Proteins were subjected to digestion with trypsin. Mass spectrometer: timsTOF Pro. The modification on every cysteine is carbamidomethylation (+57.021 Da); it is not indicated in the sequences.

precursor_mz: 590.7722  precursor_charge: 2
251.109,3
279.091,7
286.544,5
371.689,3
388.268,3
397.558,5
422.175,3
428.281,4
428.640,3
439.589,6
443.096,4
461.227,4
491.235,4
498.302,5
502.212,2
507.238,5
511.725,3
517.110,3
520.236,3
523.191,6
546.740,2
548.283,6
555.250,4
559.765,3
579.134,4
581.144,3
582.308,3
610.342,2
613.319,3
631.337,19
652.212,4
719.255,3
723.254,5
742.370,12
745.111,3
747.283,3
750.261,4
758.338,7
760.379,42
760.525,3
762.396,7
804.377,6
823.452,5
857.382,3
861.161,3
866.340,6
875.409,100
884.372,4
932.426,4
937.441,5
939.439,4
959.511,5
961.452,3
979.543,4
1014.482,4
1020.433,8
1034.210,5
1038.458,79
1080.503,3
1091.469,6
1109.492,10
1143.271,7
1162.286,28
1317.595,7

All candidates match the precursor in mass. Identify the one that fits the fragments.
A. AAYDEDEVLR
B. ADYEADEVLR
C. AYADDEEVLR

Answer: A (AAYDEDEVLR). Ion matches (b and y): 6 for A, 3 for B and 4 for C.

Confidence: near certain, 99%
Peak labels: y5 (631.337); y6 (760.379); y7 (875.409); y8 (1038.458); y9 (1109.492); y9++ (555.250); y4-H2O (498.302); y5-H2O (613.319); y6-H2O (742.370); y6-H2O++ (371.689); y7-H2O (857.382); y8-H2O (1020.433); y9-H2O (1091.469); y9-NH3++ (546.740)